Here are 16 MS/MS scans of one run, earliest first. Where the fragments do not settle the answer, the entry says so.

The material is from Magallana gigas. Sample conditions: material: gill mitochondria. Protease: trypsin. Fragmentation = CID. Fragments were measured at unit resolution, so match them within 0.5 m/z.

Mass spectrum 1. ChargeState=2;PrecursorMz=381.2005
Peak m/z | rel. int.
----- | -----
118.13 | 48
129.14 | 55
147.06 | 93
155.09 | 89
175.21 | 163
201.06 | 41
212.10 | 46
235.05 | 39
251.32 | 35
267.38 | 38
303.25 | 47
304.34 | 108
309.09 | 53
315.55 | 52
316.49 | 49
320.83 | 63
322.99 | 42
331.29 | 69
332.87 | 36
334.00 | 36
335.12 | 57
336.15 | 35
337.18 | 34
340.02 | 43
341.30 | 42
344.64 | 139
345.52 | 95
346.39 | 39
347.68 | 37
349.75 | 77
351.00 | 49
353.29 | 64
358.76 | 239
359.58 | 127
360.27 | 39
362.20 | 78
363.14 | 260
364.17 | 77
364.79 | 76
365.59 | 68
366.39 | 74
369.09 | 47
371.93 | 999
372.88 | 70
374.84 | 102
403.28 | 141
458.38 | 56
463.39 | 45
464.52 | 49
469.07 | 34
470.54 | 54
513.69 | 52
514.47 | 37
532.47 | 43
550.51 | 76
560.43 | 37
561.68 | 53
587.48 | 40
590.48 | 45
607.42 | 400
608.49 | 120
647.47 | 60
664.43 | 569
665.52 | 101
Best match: PGGFVER, 99%
Calculated mass: 760.3868 Da; Intensity explained: 47%; Stretches of unproven order: none
Peaks accounted for:
155.09	b2
175.21	y1
212.10	b3
304.34	y2
341.30	b4-18
371.93	parent-18^2
403.28	y3
458.38	b5
532.47	y4-18
587.48	b6
607.42	y5
608.49	y5 M+1
664.43	y6
665.52	y6 M+1

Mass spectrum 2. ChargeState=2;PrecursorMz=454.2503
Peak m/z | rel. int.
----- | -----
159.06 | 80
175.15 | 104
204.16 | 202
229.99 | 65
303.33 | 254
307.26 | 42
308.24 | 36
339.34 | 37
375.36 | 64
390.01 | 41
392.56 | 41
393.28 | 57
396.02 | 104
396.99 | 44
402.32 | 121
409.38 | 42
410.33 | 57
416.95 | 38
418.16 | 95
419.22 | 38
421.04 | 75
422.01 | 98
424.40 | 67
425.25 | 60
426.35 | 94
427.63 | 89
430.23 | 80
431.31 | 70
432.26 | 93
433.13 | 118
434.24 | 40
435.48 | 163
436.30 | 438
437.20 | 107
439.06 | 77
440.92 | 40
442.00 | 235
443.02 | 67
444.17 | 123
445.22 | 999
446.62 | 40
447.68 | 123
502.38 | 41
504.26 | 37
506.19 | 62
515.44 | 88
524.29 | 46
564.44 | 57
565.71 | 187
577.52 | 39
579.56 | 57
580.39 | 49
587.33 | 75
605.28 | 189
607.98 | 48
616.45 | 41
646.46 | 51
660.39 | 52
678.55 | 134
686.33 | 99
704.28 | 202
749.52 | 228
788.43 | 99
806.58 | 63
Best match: TGAM(+31.99)LVVGK, 90%
Calculated mass: 906.4845 Da; Intensity explained: 42%; Organism: Magallana gigas; Stretches of unproven order: G8-K9
Peaks accounted for:
159.06	b2
204.16	y2
303.33	y3
393.28	b4
402.32	y4
445.22	parent-18^2
506.19	b5
515.44	y5
587.33	b6-18
605.28	b6
678.55	y6
686.33	b7-18
704.28	b7
749.52	y7
806.58	y8

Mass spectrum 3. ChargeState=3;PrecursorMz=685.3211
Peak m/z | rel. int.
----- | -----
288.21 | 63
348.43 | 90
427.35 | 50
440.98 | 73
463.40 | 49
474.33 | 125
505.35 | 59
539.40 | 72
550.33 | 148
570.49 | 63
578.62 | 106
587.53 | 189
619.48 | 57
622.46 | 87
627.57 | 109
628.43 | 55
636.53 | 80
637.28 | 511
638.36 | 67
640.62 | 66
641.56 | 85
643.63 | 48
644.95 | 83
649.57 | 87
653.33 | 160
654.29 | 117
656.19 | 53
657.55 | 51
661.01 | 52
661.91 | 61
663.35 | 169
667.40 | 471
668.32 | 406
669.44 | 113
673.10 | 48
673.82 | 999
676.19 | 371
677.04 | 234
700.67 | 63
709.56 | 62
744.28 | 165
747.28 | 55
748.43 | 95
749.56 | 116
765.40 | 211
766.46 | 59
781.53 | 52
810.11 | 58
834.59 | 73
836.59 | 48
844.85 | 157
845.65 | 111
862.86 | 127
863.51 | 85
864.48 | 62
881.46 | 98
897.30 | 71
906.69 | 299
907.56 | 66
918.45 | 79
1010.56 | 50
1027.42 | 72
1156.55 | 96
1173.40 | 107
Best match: QNSGGLNKVEM(+31.99)VQSSDGSGK, 90%
Calculated mass: 2052.9382 Da; Intensity explained: 33%; Stretches of unproven order: Q1-N2, G5-L6, N7-V9, E10-V12, G17-K20
Peaks accounted for:
348.43	y4
463.40	y5
539.40	b6-18
550.33	y6
578.62	y11^2
636.53	b12-18^2
637.28	y7
638.36	y7 M+1
653.33	b7-18
709.56	b13^2
748.43	y8-17
749.56	y14^2
765.40	y8
766.46	y8 M+1
781.53	b8-18
834.59	y16^2
844.85	b16-18^2
862.86	y17^2
881.46	b9-17
906.69	y18^2
1156.55	y11

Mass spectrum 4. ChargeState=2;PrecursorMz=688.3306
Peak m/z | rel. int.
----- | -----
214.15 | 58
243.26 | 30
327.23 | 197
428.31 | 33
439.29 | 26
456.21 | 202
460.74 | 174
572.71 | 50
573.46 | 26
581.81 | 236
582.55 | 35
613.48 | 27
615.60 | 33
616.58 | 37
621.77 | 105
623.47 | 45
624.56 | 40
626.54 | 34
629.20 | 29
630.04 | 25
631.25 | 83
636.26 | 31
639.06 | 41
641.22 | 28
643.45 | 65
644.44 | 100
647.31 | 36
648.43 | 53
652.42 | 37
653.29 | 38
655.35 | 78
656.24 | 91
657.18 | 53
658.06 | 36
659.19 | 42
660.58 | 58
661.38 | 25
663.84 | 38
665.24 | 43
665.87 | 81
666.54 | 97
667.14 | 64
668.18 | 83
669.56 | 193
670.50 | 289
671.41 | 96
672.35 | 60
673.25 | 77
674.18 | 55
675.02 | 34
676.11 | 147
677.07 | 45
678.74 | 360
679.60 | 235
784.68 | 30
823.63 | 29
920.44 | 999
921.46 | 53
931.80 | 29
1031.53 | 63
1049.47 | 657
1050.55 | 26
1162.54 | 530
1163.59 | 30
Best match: NVIEPM(+31.99)AEDGLR, 80%; something unlisted, 20%
Peaks accounted for:
214.15	b2
327.23	b3
428.31	a4
439.29	b4-17
456.21	b4
460.74	y8^2
581.81	y10^2
631.25	y11^2
920.44	y8
921.46	y8 M+1
1049.47	y9
1050.55	y9 M+1
1162.54	y10
1163.59	y10 M+1

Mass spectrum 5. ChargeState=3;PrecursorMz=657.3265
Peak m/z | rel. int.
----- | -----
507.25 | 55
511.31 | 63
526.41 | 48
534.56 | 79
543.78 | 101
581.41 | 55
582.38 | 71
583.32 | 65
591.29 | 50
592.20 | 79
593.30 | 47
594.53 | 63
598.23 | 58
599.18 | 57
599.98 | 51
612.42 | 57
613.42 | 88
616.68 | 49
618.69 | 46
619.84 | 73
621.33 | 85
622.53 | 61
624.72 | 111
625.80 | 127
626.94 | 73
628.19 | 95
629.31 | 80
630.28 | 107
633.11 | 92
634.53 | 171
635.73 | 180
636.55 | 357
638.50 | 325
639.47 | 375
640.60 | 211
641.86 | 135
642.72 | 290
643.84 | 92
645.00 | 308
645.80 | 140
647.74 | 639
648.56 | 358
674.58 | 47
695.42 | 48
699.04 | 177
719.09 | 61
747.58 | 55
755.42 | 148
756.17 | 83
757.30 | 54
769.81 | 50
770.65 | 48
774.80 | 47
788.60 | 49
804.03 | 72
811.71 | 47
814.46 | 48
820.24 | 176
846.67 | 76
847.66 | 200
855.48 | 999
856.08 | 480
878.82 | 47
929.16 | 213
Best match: LM(+15.99)AELLTDRESIASNM(+31.99)K, 85%; something unlisted, 15%
Calculated mass: 1968.9496 Da; Intensity explained: 28%; Stretches of unproven order: T7-S11, S14-K17
Peaks accounted for:
511.31	y4
582.38	y5
638.50	b11^2
642.72	y11^2
695.42	y6
699.04	y12^2
755.42	y13^2
820.24	y14^2
855.48	y15^2
929.16	y16^2

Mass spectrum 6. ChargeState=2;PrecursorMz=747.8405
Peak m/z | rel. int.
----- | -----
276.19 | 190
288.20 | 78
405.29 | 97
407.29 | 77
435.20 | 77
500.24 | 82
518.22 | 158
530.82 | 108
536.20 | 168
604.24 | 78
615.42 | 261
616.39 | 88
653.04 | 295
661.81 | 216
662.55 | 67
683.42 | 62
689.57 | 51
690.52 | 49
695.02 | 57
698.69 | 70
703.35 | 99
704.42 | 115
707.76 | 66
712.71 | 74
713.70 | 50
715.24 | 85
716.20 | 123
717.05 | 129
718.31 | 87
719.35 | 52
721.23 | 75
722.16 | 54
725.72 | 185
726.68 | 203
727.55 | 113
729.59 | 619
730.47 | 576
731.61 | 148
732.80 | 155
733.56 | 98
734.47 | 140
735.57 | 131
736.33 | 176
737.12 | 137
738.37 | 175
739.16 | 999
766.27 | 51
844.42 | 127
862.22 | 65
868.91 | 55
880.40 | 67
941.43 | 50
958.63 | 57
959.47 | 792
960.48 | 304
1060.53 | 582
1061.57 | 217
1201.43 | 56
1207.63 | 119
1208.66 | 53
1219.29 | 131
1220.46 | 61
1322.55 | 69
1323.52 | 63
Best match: TADFTN(+0.98)DNPLETR, 98%
Calculated mass: 1493.6634 Da; Intensity explained: 61%; Stretches of unproven order: T1-A2, P9-L10, T12-R13
Peaks accounted for:
276.19	y2
288.20	b3
405.29	y3
407.29	a4
435.20	b4
500.24	y4-18
518.22	b5-18 or y4
530.82	y9^2
536.20	b5
604.24	y10^2
615.42	y5
616.39	y5 M+1
653.04	y11-18^2
661.81	y11^2
729.59	y6
739.16	parent-18^2
766.27	b7
844.42	y7
862.22	b8-18
880.40	b8
941.43	y8-18
959.47	y8
960.48	y8 M+1
1060.53	y9
1061.57	y9 M+1
1201.43	b11-18
1207.63	y10
1208.66	y10 M+1
1322.55	y11
1323.52	y11 M+1

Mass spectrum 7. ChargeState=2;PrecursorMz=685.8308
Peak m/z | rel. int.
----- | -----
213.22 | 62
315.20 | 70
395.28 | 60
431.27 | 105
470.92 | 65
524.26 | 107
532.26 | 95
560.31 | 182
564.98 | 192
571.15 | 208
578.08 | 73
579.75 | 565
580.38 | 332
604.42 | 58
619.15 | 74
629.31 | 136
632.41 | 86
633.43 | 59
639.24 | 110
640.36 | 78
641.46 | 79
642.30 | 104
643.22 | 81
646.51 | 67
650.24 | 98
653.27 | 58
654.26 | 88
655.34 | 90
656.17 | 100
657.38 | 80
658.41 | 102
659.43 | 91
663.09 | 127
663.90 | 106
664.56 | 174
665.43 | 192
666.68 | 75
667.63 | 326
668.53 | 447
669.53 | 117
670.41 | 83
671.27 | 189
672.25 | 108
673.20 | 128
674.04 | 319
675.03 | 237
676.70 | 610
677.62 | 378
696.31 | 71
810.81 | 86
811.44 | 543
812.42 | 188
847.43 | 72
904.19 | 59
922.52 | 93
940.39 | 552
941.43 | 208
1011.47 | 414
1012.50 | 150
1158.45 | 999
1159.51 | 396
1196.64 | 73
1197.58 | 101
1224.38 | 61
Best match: IVFAEN(+0.98)GDETFK, 99%
Calculated mass: 1369.6402 Da; Intensity explained: 50%; Stretches of unproven order: T10-K12
Peaks accounted for:
213.22	b2
395.28	y3
431.27	b4
470.92	y8^2
524.26	y4
532.26	a5
560.31	b5
579.75	y10^2
629.31	y11^2
639.24	y5
676.70	parent-18^2
696.31	y6
811.44	y7
812.42	y7 M+1
847.43	b8
940.39	y8
941.43	y8 M+1
1011.47	y9
1012.50	y9 M+1
1158.45	y10
1159.51	y10 M+1
1196.64	a11

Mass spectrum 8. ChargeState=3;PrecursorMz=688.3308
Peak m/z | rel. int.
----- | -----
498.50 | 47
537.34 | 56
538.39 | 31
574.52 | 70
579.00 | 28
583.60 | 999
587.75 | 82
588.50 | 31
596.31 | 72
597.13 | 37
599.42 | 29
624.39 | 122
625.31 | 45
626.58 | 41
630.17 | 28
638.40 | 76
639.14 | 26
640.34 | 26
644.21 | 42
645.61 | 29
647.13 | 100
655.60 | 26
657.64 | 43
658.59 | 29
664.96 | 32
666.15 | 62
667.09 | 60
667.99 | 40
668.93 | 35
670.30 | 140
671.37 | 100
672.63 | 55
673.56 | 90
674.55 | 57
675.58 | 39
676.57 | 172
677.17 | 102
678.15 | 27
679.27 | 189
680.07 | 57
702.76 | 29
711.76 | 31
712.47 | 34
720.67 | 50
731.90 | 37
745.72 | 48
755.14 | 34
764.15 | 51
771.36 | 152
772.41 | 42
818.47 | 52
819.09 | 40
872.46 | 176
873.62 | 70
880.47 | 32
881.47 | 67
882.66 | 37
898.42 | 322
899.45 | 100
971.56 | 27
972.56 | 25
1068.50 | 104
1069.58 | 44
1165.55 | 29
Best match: ADLKGPDSNPPVTFSW(+31.99)SGR, 85%; something unlisted, 15%
Calculated mass: 2061.9756 Da; Intensity explained: 53%; Stretches of unproven order: A1-K4, G5-S8, W16-R19
Peaks accounted for:
537.34	y4
583.60	y10^2
587.75	b12-18^2 or b12-17^2
596.31	b12^2
624.39	y5
625.31	y5 M+1
640.34	y11^2
647.13	b13^2
771.36	y6
772.41	y6 M+1
818.47	y15^2
872.46	y7
873.62	y7 M+1
880.47	b9-18
898.42	b9
899.45	b9 M+1
971.56	y8
1068.50	y9
1069.58	y9 M+1
1165.55	y10

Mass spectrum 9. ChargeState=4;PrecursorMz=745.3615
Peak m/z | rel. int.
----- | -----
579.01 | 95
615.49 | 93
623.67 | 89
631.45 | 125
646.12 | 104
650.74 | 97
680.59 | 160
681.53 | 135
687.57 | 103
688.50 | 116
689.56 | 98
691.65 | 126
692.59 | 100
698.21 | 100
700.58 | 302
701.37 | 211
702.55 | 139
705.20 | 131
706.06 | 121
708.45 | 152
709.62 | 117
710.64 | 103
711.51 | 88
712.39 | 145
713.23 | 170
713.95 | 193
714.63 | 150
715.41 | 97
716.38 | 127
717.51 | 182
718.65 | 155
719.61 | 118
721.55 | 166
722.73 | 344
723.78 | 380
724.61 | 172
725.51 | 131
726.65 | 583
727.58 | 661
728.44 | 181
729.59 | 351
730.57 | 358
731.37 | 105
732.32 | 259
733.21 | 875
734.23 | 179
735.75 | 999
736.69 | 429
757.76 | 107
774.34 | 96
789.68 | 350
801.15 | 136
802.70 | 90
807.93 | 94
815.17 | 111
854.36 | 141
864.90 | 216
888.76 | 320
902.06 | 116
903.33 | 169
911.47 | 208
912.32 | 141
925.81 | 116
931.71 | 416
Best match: N(+0.98)AEAERDELQDELSSNTTGKSALLEEK, 60%; NAEAERDELQDELSSN(+0.98)TTGKSALLEEK, 10%; NAEAERDELQDELSSNTTGKSALLEEK with an M+1 precursor, 10%; something unlisted, 20%
Peaks accounted for (top candidate):
631.45	y5
733.21	y14^2
789.68	y15^2 or y7
888.76	y24^3
902.06	b16^2 or b25^3
911.47	y17^2
931.71	y25^3

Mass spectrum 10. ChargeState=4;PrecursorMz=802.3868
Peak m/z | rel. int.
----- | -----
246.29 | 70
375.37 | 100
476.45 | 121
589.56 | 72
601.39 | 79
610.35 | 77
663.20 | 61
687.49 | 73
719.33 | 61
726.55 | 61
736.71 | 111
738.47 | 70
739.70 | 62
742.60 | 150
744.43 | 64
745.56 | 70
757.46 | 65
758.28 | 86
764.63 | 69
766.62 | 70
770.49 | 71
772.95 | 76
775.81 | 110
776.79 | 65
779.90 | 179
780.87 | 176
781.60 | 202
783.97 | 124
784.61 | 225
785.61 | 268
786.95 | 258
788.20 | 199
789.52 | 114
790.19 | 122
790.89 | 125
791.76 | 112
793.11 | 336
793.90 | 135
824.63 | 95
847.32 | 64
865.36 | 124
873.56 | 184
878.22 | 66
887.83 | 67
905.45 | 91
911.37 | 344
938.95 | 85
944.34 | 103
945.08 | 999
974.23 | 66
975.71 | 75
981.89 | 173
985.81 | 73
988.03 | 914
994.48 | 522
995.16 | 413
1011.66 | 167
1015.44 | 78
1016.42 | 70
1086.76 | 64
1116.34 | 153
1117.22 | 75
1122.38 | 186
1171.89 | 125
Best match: STGTGKPM(+31.99)EITGTHTEIDVPSAVEM(+15.99)ITEAR, 35%; something unlisted, 65%
Peaks accounted for:
375.37	y3
476.45	y4
610.35	y11^2
766.62	b15^2
781.60	b23^3
824.63	b24^3
847.32	y7-18
865.36	y7
873.56	b25^3
911.37	b26^3
945.08	b18^2
988.03	y27^3 or b28^3
994.48	b19^2
1011.66	b29^3
1086.76	b21^2
1122.38	y10 or b22^2
1171.89	b23^2

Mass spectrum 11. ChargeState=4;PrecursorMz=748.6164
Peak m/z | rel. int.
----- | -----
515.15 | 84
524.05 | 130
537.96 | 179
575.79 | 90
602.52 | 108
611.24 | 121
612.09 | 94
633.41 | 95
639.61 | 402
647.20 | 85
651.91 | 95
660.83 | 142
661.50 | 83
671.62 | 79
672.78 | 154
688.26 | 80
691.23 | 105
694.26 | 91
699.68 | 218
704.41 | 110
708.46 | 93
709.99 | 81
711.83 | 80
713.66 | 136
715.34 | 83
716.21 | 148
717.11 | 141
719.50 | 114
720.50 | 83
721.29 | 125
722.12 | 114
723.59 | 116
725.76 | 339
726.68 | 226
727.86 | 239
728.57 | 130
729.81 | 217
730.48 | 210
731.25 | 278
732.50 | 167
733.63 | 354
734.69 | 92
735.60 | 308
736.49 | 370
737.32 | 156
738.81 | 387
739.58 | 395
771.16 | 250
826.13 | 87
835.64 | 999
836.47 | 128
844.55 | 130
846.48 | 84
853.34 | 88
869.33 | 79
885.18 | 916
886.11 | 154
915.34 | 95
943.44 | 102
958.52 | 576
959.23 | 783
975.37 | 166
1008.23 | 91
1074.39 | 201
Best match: SGKELSEDEVFVEDPSELEGKEVYFK with an M+2 precursor, 90%
Calculated mass: 2988.4128 Da; Intensity explained: 34%; Stretches of unproven order: S1-L5, S6-E7, D8-E9, D14-K26
Peaks accounted for:
515.15	b5
611.24	b11^2
639.61	y16^3
660.83	b12^2
725.76	b13^2
731.25	b7
835.64	y14^2
885.18	y15^2
958.52	y16^2
975.37	b9
1008.23	y17^2
1074.39	b10

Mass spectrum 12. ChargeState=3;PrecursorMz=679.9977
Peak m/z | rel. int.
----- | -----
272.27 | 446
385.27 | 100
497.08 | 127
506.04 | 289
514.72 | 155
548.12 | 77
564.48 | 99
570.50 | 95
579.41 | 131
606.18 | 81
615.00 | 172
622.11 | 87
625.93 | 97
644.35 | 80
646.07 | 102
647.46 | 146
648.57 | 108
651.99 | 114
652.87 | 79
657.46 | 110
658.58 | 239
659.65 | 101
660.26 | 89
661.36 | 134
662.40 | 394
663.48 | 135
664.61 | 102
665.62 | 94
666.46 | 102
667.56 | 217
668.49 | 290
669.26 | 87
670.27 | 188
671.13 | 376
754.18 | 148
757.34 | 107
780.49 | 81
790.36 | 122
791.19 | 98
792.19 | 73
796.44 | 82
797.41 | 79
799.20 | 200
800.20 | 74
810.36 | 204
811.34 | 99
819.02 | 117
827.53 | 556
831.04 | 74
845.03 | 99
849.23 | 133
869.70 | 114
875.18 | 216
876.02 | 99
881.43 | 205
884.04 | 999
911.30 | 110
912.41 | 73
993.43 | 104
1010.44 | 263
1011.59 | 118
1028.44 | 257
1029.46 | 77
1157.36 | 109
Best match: QLAEQNLNVFAM(+31.99)DM(+15.99)IPR, 90%
Calculated mass: 2036.9659 Da; Intensity explained: 50%; Organism: Magallana gigas; Stretches of unproven order: Q1-E4, Q5-N8, P16-R17
Peaks accounted for:
272.27	y2
385.27	y3
506.04	b9^2 or y8-18^2
514.72	y8^2
564.48	y9^2
570.50	b5 or b10-18^2
579.41	b10^2
615.00	b11^2
647.46	y5
754.18	b13^2
780.49	b7-17
799.20	y13^2
810.36	y6
811.34	y6 M+1
827.53	b14^2
875.18	b15-18^2
881.43	y7
884.04	b15^2
911.30	b8
912.41	b8 M+1
1010.44	b9 or y8-18
1028.44	y8
1029.46	y8 M+1

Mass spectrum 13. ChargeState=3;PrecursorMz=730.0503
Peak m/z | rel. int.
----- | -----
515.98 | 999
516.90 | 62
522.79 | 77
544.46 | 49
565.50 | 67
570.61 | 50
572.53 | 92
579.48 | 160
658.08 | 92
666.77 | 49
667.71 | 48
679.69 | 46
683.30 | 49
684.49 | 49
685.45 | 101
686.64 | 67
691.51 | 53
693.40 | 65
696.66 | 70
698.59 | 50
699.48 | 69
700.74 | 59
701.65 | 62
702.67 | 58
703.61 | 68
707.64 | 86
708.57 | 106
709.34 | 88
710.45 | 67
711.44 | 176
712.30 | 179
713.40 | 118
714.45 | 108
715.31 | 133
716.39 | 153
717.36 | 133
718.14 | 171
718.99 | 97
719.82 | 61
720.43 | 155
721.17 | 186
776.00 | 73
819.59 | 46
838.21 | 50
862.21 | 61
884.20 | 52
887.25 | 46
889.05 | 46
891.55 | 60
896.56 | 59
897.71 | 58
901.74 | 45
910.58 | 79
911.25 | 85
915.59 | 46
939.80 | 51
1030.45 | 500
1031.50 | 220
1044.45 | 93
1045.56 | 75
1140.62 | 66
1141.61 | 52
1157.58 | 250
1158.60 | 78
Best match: QKFLDIADLIPQM(+15.99)NPGGTGR with an M+1 precursor, 60%; something unlisted, 40%
Peaks accounted for:
515.98	y10^2
572.53	y11^2
579.48	b10^2
658.08	y7
1030.45	y10 or y19^2
1044.45	b9
1045.56	b9 M+1
1157.58	b10
1158.60	b10 M+1

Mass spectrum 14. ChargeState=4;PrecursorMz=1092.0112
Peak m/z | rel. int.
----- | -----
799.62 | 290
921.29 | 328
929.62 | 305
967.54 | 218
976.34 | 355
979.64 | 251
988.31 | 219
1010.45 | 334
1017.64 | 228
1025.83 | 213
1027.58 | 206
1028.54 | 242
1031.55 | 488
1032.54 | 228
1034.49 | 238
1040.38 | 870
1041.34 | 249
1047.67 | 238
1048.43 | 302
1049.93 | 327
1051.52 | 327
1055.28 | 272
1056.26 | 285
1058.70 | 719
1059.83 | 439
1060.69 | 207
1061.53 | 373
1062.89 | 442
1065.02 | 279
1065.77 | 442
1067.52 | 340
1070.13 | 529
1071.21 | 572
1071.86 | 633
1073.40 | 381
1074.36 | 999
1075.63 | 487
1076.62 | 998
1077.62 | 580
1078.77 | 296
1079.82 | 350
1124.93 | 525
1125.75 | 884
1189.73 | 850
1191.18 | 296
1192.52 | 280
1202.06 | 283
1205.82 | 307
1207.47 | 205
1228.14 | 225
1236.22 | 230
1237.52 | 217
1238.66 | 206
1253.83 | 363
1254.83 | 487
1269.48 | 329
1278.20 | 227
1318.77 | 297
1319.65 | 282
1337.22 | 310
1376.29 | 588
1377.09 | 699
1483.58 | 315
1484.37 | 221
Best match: GGVYHTLVTNQTQDVDEEEGLQDDEEEELIAEFIQ(+0.98)DKK, 40%; GGVYHTLVTN(+0.98)QTQDVDEEEGLQDDEEEELIAEFIQDKK, 20%; GGVYHTLVTNQTQDVDEEEGLQDDEEEELIAEFIQDKK with an M+1 precursor, 15%; something unlisted, 25%
Peaks accounted for (top candidate):
929.62	b17^2
979.64	y8
1058.70	b19^2
1125.75	y19^2
1205.82	y10
1207.47	b22^2 or y31-18^3
1254.83	y21^2
1377.09	y23^2
1483.58	y25^2

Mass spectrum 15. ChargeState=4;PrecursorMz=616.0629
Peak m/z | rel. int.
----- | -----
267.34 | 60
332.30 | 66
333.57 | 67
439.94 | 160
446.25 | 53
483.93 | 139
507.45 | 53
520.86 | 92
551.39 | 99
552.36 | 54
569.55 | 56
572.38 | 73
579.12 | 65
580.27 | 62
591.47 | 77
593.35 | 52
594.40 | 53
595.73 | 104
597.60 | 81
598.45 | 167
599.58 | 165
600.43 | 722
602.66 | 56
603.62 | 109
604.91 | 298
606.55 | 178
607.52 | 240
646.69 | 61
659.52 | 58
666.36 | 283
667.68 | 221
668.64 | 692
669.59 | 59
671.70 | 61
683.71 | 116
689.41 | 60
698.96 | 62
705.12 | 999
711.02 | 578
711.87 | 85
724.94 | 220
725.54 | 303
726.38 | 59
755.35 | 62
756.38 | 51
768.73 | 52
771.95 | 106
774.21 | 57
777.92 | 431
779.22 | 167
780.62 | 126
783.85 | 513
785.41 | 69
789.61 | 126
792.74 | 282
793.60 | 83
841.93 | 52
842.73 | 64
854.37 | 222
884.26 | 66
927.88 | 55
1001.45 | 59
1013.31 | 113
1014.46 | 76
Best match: IW(+31.99)EFM(+15.99)EELLTKDVIDEFKK, 85%; something unlisted, 15%
Calculated mass: 2460.2134 Da; Intensity explained: 34%; Stretches of unproven order: I1-W2, E3-M5, L9-D12, E16-K19
Peaks accounted for:
439.94	y7^2 or y11-18^3
483.93	y12^3
551.39	y4
666.36	y5
668.64	y11^2
711.02	y17^3
724.94	y12^2
755.35	b5
779.22	y6
780.62	y13-18^2
789.61	y13^2
792.74	b12^2
841.93	b13^2
854.37	y14^2
884.26	b6
1013.31	b7
1014.46	b7 M+1

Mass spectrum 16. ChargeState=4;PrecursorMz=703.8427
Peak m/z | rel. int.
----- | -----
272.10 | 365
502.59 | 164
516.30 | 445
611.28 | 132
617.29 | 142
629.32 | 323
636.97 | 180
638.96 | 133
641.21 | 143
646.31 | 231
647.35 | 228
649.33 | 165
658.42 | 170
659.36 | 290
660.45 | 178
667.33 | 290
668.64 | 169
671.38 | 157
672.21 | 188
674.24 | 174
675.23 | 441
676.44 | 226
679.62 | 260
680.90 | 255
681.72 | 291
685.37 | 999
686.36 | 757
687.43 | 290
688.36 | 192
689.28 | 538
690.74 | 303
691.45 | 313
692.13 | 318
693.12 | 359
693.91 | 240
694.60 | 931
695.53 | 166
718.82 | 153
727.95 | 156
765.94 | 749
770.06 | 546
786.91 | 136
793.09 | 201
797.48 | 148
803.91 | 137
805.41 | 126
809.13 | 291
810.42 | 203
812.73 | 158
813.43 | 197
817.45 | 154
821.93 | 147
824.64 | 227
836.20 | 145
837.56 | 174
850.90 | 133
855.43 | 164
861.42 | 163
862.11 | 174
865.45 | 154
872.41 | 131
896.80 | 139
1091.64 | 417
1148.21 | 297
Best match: FVEPLETLDEVYEEIM(+15.99)DLLEDPR with an M+2 precursor, 90%
Calculated mass: 2809.3256 Da; Intensity explained: 16%; Stretches of unproven order: F1-V11, Y12-L18, E20-D21, P22-R23
Peaks accounted for:
272.10	y2
516.30	y4
611.28	y5-18
629.32	y5
636.97	b11^2
770.06	y12^2
1091.64	b18^2
1148.21	b19^2